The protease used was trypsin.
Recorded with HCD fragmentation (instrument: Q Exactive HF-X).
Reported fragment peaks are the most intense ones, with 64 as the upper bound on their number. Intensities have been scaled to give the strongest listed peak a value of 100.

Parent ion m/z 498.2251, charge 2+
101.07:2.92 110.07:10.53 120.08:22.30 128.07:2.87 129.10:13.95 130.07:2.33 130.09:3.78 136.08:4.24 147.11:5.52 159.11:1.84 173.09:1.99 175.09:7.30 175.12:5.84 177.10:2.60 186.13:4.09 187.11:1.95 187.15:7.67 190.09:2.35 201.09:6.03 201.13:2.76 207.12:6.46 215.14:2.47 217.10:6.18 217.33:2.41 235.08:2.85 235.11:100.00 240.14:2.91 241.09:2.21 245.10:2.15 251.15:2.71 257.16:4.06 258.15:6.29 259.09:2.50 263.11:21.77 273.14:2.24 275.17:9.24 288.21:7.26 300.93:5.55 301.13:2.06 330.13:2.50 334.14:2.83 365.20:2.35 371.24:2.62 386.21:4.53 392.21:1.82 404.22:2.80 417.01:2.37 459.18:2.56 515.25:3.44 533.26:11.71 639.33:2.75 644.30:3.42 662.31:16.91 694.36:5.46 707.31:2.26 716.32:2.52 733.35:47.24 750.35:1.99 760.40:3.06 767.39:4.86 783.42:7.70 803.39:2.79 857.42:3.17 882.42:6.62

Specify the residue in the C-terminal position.
The residue is lysine (K).

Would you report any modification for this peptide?
No reportable modification.

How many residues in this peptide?
It has 8 residues.

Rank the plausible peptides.
DFAEEEQK [0.99]

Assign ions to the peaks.
Q immonium 101.07
F immonium 120.08
y1-H2O 129.10
y1-NH3 130.09
y1 147.11
int(AE-CO) 173.09
int(AE) 201.09
a2 235.11
int(EE-H2O) 241.09
b2-H2O 245.10
y2-H2O 257.16
y2-NH3 258.15
int(EE) 259.09
b2 263.11
y2 275.17
int(AEE) 330.13
b3 334.14
y3-H2O 386.21
y3 404.22
int(AEEE) 459.18
y4-H2O 515.25
y4 533.26
y5-H2O 644.30
y5 662.31
y6-NH3 716.32
y6 733.35

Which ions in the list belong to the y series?
y1, y2, y3, y4, y5 and y6.

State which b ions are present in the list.
b2 and b3.

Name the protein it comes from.
ATP-binding cassette domain-containing protein (KII88_06350, A0AB35G047, Leuconostoc gelidum), residues 408 to 415 (other genes whose proteins hold it: 1).